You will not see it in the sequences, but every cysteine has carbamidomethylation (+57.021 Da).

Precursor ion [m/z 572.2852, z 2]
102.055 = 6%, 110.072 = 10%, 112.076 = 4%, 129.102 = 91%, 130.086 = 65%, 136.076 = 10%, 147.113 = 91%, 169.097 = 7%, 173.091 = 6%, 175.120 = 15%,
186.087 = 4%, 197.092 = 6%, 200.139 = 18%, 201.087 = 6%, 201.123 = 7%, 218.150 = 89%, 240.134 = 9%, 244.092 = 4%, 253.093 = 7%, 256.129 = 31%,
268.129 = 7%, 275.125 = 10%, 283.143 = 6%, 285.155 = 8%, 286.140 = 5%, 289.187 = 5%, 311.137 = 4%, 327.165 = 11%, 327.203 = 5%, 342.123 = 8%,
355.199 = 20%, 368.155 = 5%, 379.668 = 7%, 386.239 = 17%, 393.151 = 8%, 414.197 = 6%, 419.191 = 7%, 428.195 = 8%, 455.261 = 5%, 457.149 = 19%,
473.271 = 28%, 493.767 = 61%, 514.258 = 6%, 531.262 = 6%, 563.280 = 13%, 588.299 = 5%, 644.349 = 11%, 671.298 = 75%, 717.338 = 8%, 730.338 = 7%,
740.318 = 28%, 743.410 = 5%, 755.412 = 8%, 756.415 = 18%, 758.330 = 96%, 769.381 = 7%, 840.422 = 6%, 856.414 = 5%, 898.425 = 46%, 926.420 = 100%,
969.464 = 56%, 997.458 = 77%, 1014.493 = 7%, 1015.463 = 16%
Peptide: [+27.9949]-ELREDSPAAK
Assignment confidence: probable
Modifications: formylation on the N-terminus
Chemical formula: C47H78N14O19
Precursor error: -0.8 ppm
Explained intensity: 81%
Bonds covered: 8 of 9
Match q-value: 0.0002
Observed mass: 1142.556 Da
Residues the ladder does not order: L2-R3
Identified fragments: 102.055 (immonium E), 129.102 (y1-H2O), 130.086 (y1-NH3), 147.113 (y1), 169.097 (int. PA), 200.139 (y2-H2O), 201.123 (y2-NH3), 218.150 (y2), 240.134 (int. PAA), 256.129 (int. SPA), 286.140 (y6-NH3^2), 289.187 (y3), 327.165 (int. SPAA), 379.668 (b6^2), 386.239 (y4), 419.191 (b7-H2O^2), 428.195 (b7^2), 455.261 (y5-H2O), 473.271 (y5), 493.767 (y9^2), 514.258 (int. LRED), 563.280 (precursor-H2O^2), 588.299 (y6), 671.298 (b5), 717.338 (y7), 730.338 (a6), 740.318 (b6-H2O), 758.330 (b6), 856.414 (y8-NH3), 898.425 (a8), 926.420 (b8), 969.464 (a9), 997.458 (b9)

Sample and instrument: Species: Mus musculus. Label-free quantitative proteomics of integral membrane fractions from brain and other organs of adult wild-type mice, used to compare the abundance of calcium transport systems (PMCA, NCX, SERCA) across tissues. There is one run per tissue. Sample conditions: genotype: wild type; material: skeletal muscle; extract: integral membrane fraction (carbonate-extracted); time: adult. Digestion enzyme: trypsin.